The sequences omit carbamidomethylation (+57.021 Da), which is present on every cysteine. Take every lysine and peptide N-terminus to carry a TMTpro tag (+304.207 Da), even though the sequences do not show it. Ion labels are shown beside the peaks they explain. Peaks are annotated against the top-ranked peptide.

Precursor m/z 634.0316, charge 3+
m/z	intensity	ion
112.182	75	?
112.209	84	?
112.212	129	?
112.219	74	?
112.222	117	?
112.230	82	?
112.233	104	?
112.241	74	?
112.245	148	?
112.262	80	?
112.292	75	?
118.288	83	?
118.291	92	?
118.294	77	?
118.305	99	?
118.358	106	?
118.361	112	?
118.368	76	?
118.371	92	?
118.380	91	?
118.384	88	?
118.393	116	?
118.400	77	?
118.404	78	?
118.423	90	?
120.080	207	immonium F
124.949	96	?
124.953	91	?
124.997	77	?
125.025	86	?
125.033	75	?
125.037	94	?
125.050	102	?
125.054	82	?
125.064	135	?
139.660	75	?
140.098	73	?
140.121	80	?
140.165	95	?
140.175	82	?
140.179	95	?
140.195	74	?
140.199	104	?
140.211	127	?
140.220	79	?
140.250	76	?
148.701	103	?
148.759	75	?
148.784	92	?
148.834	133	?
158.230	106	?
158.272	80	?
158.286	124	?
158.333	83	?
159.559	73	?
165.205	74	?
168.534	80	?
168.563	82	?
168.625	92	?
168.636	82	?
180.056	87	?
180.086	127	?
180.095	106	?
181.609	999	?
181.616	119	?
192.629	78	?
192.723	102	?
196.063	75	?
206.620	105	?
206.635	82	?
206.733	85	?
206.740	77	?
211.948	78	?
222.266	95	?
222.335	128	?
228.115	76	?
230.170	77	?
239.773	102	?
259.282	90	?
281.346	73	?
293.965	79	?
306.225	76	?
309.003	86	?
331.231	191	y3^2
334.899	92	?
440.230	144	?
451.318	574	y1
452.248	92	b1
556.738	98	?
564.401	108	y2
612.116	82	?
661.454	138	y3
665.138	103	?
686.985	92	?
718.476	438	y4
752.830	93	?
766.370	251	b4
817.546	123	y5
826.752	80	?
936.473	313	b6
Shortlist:
  M[Oxidation]AENLGFVGPLK: very high, 99%
PTMs: oxidation on M1 | Chemical formula: C74[13C]14H144N16[15N]4O23S | Mass error: -2.9 ppm | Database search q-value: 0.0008 | Taxon: Homo sapiens | Neutral mass: 1899.073 Da

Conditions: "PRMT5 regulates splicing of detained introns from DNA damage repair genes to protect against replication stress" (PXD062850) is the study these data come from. In terms of species, the sample is from Homo sapiens. Experimental condition: material: Merkel cell carcinoma cells. enzyme=trypsin. Fragmentation: HCD; instrument: Orbitrap Eclipse.